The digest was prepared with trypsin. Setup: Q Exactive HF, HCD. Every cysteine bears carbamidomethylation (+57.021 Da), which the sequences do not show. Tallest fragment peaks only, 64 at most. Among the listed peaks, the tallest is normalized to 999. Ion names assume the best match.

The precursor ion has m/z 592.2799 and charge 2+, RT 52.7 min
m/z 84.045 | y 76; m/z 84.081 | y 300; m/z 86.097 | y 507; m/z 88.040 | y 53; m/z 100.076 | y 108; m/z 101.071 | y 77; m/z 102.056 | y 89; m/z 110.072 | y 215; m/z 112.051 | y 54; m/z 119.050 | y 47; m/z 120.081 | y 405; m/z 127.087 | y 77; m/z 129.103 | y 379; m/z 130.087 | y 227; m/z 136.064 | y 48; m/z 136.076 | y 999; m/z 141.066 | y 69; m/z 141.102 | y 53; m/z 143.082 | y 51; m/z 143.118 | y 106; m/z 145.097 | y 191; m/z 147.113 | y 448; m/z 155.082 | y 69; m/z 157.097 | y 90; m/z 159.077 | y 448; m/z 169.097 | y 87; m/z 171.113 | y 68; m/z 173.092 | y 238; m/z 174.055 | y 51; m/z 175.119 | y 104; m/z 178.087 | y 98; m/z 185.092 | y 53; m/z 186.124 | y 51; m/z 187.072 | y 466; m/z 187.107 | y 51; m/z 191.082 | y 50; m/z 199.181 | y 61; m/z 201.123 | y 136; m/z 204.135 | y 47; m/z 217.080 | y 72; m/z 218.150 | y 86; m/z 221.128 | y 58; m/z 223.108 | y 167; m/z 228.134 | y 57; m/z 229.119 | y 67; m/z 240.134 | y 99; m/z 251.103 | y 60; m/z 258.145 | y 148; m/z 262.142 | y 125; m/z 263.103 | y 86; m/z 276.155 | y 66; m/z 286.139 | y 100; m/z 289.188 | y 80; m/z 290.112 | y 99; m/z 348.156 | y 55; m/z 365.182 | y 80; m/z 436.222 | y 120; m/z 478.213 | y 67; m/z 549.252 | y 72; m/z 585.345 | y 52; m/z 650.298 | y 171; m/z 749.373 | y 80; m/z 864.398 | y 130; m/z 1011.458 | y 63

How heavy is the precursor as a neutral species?
1182.545 Da, where the mass equals 2 times (m/z − 1.00728).

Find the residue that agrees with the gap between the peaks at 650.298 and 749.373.
Subtraction gives 99.075, which matches the residue mass of valine (V) (99.068).

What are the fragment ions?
{"y1": 147.11, "imm(F)": 120.08, "y1-H2O": 129.10, "imm(K-NH3)": 84.08, "b2": 173.09, "y1-NH3": 130.09, "a2": 145.10, "y6": 650.30, "y2-H2O": 258.15, "y8": 864.40, "imm(E)": 102.06, "y7": 749.37, "imm(E-H2O)": 84.05, "y5": 549.25, "b2-H2O": 155.08, "y4": 478.21, "y2": 276.16, "y9": 1011.46, "imm(D)": 88.04}

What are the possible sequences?
#1 ATFDVTASDEK (prob. 99%)

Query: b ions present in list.
b2.